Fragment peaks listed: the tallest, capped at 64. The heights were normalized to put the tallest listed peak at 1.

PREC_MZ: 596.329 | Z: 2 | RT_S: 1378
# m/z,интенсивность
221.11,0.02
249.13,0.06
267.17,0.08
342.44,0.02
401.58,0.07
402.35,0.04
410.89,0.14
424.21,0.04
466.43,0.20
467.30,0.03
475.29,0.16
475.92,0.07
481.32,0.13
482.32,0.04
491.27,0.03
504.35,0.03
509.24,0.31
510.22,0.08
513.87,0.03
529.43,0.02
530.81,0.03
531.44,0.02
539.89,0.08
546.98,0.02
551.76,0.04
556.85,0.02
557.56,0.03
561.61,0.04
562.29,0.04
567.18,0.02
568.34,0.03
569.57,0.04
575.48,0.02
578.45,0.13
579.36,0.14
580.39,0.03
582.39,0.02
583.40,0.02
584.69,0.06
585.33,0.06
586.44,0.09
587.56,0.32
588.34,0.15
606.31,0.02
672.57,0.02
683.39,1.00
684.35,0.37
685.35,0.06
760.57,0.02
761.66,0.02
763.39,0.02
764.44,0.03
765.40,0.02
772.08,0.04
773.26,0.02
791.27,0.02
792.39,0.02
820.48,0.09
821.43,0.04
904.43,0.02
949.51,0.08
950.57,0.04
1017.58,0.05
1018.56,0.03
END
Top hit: LEEHPGQLLR [99%]
PTMs: none
Monoisotopic mass: 1190.6408 Da
Backbone bonds with an ion: 8 of 9
Protein: Uncharacterized protein (CHLRE_14g628350v5, A8IV05)
Position in protein: 117-126
Residues whose order the peaks leave open: Q7-L8
Peak annotations: 529.43 = y4; 586.44 = y5 +G; 683.39 = y6 +P; 820.48 = y7 +H; 410.89 = y7++; 949.51 = y8 +E; 475.29 = y8++; 539.89 = y9++ +E; 509.24 = b4; 606.31 = b5 +P; 904.43 = b8 +GQL; 1017.58 = b9 +L; 568.34 = y5-H2O; 466.43 = y8-H2O++; 491.27 = b4-H2O; 481.32 = a4; 587.56 = parent-H2O++; 510.22 = b4 isotope; 684.35 = y6 isotope; 821.43 = y7 isotope; 950.57 = y8 isotope; 1018.56 = b9 isotope

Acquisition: Source organism: Chlamydomonas reinhardtii. Conditions of this sample: run type: fraction series; material: whole cells; fraction: 50. The sample was digested using trypsin. The technique used to fragment the peptides was CID. MS2 resolution: low (0.5 m/z tolerance).